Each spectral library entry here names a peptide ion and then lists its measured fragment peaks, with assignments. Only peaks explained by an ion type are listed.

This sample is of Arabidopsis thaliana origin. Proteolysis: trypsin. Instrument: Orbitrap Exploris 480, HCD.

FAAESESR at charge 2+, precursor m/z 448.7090
<pre>
120.0805	100.00 [F immonium],
158.0923	2.70 [y1-NH3],
175.1190	8.42 [y1],
191.1174	56.10 [a2],
219.1119	10.93 [b2],
433.1568	3.75 [int(ESES)],
478.2240	3.13 [y4],
678.3029	7.30 [y6],
749.3384	3.73 [y7]
</pre>
Match confidence: 0.95

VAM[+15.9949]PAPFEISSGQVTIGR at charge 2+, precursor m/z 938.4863
<pre>
120.0808	30.35 [F immonium],
141.1021	5.31 [int(PA-CO)],
169.0966	8.39 [int(PA)],
171.1129	22.38 [b2],
175.1184	9.39 [y1],
201.1231	4.56 [int(IS)],
219.0795	5.01 [int(AM[+15.9949])],
232.1407	9.33 [y2],
245.0945	11.18 [int(M[+15.9949]P)],
254.1489	10.68 [b3-CH4SO],
316.1325	11.15 [int(AM[+15.9949]P)],
318.1484	27.44 [b3],
330.1676	5.97 [int(EIS)],
374.1691	17.55 [int(PFE)],
422.2386	10.61 [b5-CH4SO],
446.2703	7.17 [y4],
486.2364	11.65 [b5],
487.2549	7.57 [int(PFEI)],
695.8707	19.04 [y13 2+],
730.4132	7.32 [y7],
779.9127	5.84 [y15 2+],
780.4156	7.55 [y15 2+ 13C],
817.4463	11.63 [y8],
904.4839	34.25 [y9],
906.4846	16.28 [prec-CH4SO 2+],
1017.5696	18.32 [y10],
1146.6145	14.98 [y11],
1293.6919	7.71 [y12],
1390.7332	100.00 [y13],
1461.7640	7.04 [y14],
1558.8206	54.49 [y15]
</pre>
Match confidence: 0.99

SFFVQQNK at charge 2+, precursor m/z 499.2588
<pre>
120.0804	48.68 [F immonium],
129.1018	15.61 [y1-H2O],
130.0856	3.31 [y1-NH3],
147.1119	4.43 [y1],
207.1122	100.00 [a2],
219.1488	11.30 [int(FV-CO)],
228.1331	2.95 [int(VQ)],
235.1071	21.74 [b2],
243.1079	1.67 [int(QN)],
244.1289	1.96 [y2-NH3],
247.1424	3.17 [int(FV)],
257.1236	3.81 [int(QQ)],
261.1555	8.00 [y2],
308.6751	1.35 [y5 2+],
356.1925	1.50 [int(VQQ)],
371.2018	3.07 [y3-H2O],
372.1876	8.05 [y3-NH3],
375.2015	3.89 [int(FVQ)],
382.1727	4.71 [b3],
389.2102	5.96 [y3],
481.2393	1.22 [b4],
517.2704	11.87 [y4],
599.3075	1.70 [y5-NH3],
616.3401	17.14 [y5],
746.3773	3.10 [y6-NH3],
763.4070	28.37 [y6]
</pre>
Match confidence: 0.99

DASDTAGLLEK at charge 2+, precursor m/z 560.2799
<pre>
129.1019	100.00 [y1-H2O],
130.0862	27.93 [y1-NH3],
147.1125	39.79 [y1],
159.0761	73.88 [a2],
187.0711	34.62 [b2],
258.1432	14.76 [y2-H2O],
276.1556	5.55 [y2],
389.2367	8.80 [y3],
458.2392	7.74 [y9-H2O 2+],
630.3828	18.65 [y6],
731.4249	18.95 [y7],
846.4520	6.09 [y8],
915.4877	5.67 [y9-H2O],
933.4866	21.83 [y9]
</pre>
Match confidence: 0.99

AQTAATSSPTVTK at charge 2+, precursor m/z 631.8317
<pre>
129.1025	100.00 [y1-H2O],
147.1124	44.43 [y1],
173.0907	20.98 [int(TA)],
183.0766	41.56 [b2-NH3],
199.1070	20.78 [int(PT)],
200.1022	77.76 [b2],
283.1384	39.38 [b3-H2O],
545.3269	36.28 [y5],
820.4425	45.41 [y8],
891.4736	59.02 [y9],
962.5153	31.50 [y10],
1063.5564	63.80 [y11]
</pre>
Match confidence: 0.99

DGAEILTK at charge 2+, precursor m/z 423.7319
<pre>
129.1021	33.95 [y1-H2O],
130.0861	35.48 [y1-NH3],
145.0608	3.38 [a2],
147.1126	100.00 [y1],
173.0551	5.14 [b2],
244.0922	1.82 [b3],
248.1597	3.23 [y2],
355.1245	2.54 [b4-H2O],
361.2439	1.78 [y3],
585.3616	1.90 [y5-H2O],
603.3713	2.79 [y5]
</pre>
Match confidence: 0.95